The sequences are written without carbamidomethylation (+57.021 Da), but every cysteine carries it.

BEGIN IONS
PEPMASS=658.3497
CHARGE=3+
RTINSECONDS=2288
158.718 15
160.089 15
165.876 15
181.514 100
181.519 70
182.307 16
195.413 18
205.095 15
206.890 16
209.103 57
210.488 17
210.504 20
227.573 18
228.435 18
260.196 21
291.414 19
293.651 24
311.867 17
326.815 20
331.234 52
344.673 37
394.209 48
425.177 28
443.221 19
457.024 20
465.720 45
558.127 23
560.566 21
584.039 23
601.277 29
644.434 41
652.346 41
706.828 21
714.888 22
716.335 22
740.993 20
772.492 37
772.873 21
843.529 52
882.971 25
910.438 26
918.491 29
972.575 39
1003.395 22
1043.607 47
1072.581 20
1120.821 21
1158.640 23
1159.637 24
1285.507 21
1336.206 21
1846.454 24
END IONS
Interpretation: HATDKYVDAEAQTLVALK
Match probability: 99%
Modified residues: none; Molecular formula: C87H141N23O29; Calculated monoisotopic mass: 1972.0266 Da; Error: +0.4 ppm; Intensity explained: 43%; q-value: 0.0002; Protein match: Dynein axonemal intermediate chain 4 (BOP5, Q5XPS1); Organism: Chlamydomonas reinhardtii; Observed mass: 1972.027 Da; Residues whose order the peaks leave open: T3-D4, K5-Y6, T13-V15, L17-K18
Peaks accounted for: [(260.196, "y2"), (331.234, "y3"), (644.434, "y6"), (772.492, "y7"), (843.529, "y8"), (972.575, "y9"), (1043.607, "y10"), (1158.640, "y11"), (882.971, "y16(2+)"), (918.491, "y17(2+)"), (209.103, "b2"), (425.177, "b4"), (716.335, "b6"), (465.720, "b8(2+)"), (601.277, "b11(2+)"), (706.828, "b13-H2O(2+)"), (652.346, "precursor-H2O(3+)"), (1159.637, "y11 iso1")]

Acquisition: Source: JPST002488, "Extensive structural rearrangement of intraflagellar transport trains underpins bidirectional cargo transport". The sample derives from Chlamydomonas reinhardtii. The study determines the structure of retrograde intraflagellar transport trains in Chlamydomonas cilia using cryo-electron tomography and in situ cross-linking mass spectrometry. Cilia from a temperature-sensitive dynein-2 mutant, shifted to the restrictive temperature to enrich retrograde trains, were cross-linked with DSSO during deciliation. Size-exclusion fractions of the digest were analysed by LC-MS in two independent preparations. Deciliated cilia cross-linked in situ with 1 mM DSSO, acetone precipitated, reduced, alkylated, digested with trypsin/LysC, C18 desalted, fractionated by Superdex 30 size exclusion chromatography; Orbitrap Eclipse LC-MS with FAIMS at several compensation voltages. Experimental condition: strain: CC-4422 (dhc1b-3, mt+); genotype: dhc1b-3 temperature-sensitive dynein-2 heavy chain mutant; material: cilia; treatment: 34 °C for 10 hours, in situ DSSO cross-linking; medium: Tris-acetate-phosphate (TAP); extract: DSSO cross-linked peptides, size exclusion chromatography fraction; fraction: SEC C4. The peptides come from proteins digested with trypsin. Data acquired on Orbitrap Eclipse.